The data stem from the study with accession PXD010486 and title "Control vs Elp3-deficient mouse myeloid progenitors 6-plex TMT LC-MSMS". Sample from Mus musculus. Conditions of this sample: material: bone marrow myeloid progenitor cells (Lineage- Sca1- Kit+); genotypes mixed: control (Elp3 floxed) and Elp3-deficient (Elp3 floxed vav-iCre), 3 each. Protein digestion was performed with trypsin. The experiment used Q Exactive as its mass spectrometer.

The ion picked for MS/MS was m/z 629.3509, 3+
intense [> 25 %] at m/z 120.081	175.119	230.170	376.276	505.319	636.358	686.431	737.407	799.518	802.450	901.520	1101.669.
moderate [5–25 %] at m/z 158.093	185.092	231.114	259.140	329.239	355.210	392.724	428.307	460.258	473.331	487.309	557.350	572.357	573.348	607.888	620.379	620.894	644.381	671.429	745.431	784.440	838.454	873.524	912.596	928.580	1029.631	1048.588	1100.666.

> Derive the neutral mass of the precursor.
With 1.00728 as the proton mass, (m/z − 1.00728) × 3 = 1885.031 Da.

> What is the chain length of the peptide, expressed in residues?
The peptide has 13 residues.

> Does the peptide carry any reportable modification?
Yes, the peptide bears a TMT 6/10/11-plex tag on the N-terminus and a TMT 6/10/11-plex tag on K13.

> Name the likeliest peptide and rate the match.
1) (tmt)-VVESTGVFTTMEK(tmt) (confidence 99%)

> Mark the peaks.
120.081 [imm(F)] | 230.170 [cleaved tag] | 329.239 [b1] | 376.276 [y1] | 428.307 [b2] | 487.309 [y2-H2O] | 505.319 [y2] | 557.350 [b3] | 636.358 [y3] | 644.381 [b4] | 737.407 [y4] | 745.431 [b5] | 784.440 [b6-H2O] | 802.450 [b6] | 838.454 [y5] | 873.524 [a7] | 901.520 [b7] | 1048.588 [b8]

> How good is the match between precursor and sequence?
Taking 629.3497 as the calculated m/z, the error equals +1.9 ppm.

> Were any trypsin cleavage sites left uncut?
There are none.

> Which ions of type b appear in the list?
b1, b2, b3, b4, b5, b6, b7 and b8.